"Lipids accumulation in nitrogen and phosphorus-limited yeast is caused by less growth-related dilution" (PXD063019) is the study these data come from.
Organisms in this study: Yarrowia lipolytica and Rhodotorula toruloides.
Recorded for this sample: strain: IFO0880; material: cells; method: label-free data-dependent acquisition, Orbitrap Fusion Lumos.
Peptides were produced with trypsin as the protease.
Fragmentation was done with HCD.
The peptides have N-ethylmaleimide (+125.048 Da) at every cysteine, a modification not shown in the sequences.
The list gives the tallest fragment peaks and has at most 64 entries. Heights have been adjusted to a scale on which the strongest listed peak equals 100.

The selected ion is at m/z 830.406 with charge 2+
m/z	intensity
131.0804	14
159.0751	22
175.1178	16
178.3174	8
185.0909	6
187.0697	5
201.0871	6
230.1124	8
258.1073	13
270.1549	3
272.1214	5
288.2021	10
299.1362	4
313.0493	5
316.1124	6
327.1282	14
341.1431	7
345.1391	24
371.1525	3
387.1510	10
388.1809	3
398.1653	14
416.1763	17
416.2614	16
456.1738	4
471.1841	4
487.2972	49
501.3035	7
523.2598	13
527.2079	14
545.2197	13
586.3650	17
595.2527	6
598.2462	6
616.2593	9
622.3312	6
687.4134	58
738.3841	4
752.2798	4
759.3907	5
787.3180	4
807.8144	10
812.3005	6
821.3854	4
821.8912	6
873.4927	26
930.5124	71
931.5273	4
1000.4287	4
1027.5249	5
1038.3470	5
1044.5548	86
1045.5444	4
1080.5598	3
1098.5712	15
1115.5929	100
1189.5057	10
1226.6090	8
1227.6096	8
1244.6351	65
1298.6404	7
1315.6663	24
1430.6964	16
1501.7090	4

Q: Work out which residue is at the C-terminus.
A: Arginine, R.

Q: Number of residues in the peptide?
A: Residues: 16.

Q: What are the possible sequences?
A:
  SAADAEANGWTVAQIR (almost certain, 99%)

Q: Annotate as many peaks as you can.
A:
175.1178 → y1
288.2021 → y2
416.2614 → y3
487.2972 → y4
586.3650 → y5
687.4134 → y6
873.4927 → y7
930.5124 → y8
1044.5548 → y9
1115.5929 → y10
1244.6351 → y11
1315.6663 → y12
1430.6964 → y13
159.0751 → b2
230.1124 → b3
345.1391 → b4
416.1763 → b5
545.2197 → b6
616.2593 → b7
787.3180 → b9
1027.5249 → y9-NH3
1098.5712 → y10-NH3
1227.6096 → y11-NH3
1298.6404 → y12-NH3
327.1282 → b4-H2O
398.1653 → b5-H2O
527.2079 → b6-H2O
598.2462 → b7-H2O
131.0804 → a2
388.1809 → a5
821.8912 → precursor-NH3(2+)
187.0697 → int. AD
201.0871 → int. AE
258.1073 → int. AAD
272.1214 → int. AEA
316.1124 → int. DAE
387.1510 → int. ADAE
Looks chimeric with: CEICSDHVYQGR, charge 2, m/z 830.35; its peaks: y4 523.2598, y5 622.3312, y6 759.3907, y9 1189.5057